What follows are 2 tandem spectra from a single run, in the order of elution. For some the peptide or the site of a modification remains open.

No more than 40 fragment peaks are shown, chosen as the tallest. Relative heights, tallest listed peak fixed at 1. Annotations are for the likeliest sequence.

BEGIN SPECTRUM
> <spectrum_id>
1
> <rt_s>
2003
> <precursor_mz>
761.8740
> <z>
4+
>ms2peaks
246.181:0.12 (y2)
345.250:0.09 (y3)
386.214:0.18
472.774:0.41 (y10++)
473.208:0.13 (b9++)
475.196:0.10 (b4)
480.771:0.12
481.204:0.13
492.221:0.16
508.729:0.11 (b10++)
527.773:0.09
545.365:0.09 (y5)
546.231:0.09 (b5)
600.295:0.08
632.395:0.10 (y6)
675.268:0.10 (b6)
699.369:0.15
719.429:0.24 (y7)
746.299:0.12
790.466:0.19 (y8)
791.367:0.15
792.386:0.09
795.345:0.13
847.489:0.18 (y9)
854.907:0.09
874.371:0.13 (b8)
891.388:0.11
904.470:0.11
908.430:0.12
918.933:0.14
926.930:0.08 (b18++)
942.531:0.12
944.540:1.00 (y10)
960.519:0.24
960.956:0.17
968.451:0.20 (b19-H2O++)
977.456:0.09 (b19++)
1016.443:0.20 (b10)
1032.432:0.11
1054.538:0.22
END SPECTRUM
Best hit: YSSHAEAQAAINALH[+15.9949]GSQTM[+15.9949]PGASSSLVVK
Probability correct: 35%
Could also be: YSSHAEAQAAINALHGSQTM[+15.9949]P[+15.9949]GASSSLVVK 25%; something unlisted 40%
The site of the modification is ambiguous.

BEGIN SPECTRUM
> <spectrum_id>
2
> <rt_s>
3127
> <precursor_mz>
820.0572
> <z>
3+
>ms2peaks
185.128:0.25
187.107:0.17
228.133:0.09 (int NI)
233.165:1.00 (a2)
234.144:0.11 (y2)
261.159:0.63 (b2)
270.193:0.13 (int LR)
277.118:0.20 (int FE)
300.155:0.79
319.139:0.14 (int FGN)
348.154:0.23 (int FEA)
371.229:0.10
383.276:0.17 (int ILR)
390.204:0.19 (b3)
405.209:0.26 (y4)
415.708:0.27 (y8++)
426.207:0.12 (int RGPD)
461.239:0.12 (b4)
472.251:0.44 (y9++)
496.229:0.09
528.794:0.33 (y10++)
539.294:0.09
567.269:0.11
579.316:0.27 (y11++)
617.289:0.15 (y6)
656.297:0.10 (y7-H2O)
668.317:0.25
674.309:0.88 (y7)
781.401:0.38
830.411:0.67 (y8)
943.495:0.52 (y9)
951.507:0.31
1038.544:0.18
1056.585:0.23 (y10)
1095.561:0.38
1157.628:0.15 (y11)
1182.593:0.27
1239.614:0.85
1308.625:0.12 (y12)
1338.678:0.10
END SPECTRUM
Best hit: LFEAFGNIEEC[+47.9847]TILRGPDGNSK
Probability correct: 90%
Modified residues: trioxidation on C11; Bond coverage: 12 of 21

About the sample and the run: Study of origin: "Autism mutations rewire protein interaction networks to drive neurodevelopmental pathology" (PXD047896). Derived from Homo sapiens. Experimental condition: method: Orbitrap Fusion Lumos, label-free. Proteolysis was carried out with trypsin. The spectra were recorded with HCD fragmentation.